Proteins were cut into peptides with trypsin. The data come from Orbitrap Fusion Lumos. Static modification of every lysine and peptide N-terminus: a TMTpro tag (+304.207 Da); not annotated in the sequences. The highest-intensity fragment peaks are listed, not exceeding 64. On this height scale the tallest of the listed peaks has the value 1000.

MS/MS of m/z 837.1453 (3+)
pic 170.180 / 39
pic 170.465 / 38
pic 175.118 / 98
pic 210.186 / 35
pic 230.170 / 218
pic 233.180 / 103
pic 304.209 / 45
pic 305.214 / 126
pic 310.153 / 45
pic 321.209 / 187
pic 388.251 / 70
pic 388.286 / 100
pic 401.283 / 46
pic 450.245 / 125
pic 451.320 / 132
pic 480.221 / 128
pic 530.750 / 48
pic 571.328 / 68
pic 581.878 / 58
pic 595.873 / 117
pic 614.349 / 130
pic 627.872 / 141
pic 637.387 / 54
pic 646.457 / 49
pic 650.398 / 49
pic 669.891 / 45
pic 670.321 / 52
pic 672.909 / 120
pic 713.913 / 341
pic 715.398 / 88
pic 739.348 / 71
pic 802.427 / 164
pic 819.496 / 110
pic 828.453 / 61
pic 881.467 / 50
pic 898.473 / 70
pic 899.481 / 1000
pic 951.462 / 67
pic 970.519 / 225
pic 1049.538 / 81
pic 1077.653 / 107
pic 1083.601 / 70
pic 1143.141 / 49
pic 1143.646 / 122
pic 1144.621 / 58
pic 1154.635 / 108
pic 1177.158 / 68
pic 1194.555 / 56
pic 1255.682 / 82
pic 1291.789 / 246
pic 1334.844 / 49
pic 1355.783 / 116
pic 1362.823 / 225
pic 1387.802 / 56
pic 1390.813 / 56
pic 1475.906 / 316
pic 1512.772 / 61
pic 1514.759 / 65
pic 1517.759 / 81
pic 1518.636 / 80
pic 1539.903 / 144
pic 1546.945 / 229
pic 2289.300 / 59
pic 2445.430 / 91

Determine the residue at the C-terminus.
K = lysine.

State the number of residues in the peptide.
It contains 14 residues.

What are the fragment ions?
451.32: y_1 | 614.35: y_2 | 715.40: y_3 | 802.43: y_4 | 899.48: y_5 | 450.25: y_5^2 | 970.52: y_6 | 1083.60: y_7 | 1154.64: y_8 | 1255.68: y_9 | 571.33: b_4^2 | 627.87: b_5^2 | 1355.78: b_6 | 713.91: b_7^2 | 1539.90: b_8 | 881.47: y_5-H2O | 1077.65: b_4-CH4SO | 1291.79: b_6-CH4SO | 1362.82: b_7-CH4SO | 1475.91: b_8-CH4SO | 1546.95: b_9-CH4SO | 305.21: whole tag

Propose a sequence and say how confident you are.
- M[+15.9949]QKEITALAPSTM[+31.9898]K [90%]

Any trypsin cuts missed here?
1 altogether: after K3.

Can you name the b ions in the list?
b4, b5, b6, b7 and b8.

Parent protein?
Actin, cytoplasmic 2 (Actg1, P63260), residues 313 to 326 (not unique: other genes encoding it, 5).